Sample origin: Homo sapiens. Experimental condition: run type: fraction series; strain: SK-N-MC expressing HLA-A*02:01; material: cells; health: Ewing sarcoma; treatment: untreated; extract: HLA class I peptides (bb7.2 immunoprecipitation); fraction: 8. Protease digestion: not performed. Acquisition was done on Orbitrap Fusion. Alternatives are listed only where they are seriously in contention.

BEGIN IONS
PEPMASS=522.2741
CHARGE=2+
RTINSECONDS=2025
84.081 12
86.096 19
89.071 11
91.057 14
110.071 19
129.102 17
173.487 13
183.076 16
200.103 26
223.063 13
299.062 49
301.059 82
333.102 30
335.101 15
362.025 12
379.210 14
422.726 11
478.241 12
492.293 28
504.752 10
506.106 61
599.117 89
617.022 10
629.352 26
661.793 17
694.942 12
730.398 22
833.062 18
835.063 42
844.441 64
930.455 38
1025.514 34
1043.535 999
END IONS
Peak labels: 86.096 (imm L/I); 110.071 (imm H); 183.076 (b2-NH3); 200.103 (b2); 422.726 (y7++); 478.241 (y8-NH3++); 492.293 (y4); 629.352 (y5); 730.398 (y6); 844.441 (y7); 1043.535 (p)
Assignment: AQNTHGFRI
Probability: 90%
Molecular formula: C45H70N16O13
Theoretical neutral mass: 1042.5308 Da
Share of listed intensity explained: 67%
Bond coverage: 4 of 8
Source protein: B-cell lymphoma/leukemia 11B (BCL11B, Q9C0K0)
Residues: 240-248
Observed mass: 1042.534 Da